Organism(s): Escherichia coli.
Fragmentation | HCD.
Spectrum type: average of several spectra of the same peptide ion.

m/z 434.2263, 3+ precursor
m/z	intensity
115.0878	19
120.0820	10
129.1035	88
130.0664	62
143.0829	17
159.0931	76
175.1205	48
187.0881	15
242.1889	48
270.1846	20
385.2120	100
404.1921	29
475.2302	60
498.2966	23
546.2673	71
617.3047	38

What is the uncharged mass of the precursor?
By the relation M = (m/z − 1.00728) × 3, M is 1299.657 Da.

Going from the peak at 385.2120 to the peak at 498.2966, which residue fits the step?
The gap is 113.0846, which matches leucine or isoleucine (L/I), residue mass 113.0841.

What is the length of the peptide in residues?
Residue count: 11.

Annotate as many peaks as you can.
175.1205 [y1], 404.1921 [y3], 475.2302 [y4], 546.2673 [y5], 617.3047 [y6], 270.1846 [b2], 385.2120 [b3], 498.2966 [b4], 129.1035 [a1], 242.1889 [a2], 115.0878 [internal AA-CO], 143.0829 [internal AA], 159.0931 [immonium W]

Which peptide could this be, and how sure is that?
[Carbamidomethyl]-VIDIWAAANDR
ID confidence: 98%

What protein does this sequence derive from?
DNA-directed RNA polymerase subunit beta' (rpoC, P0A8T7), residues 682 to 692.

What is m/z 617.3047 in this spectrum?
Identity of m/z 617.3047: y6 - the last 6 residues (AAANDR), charge 1+.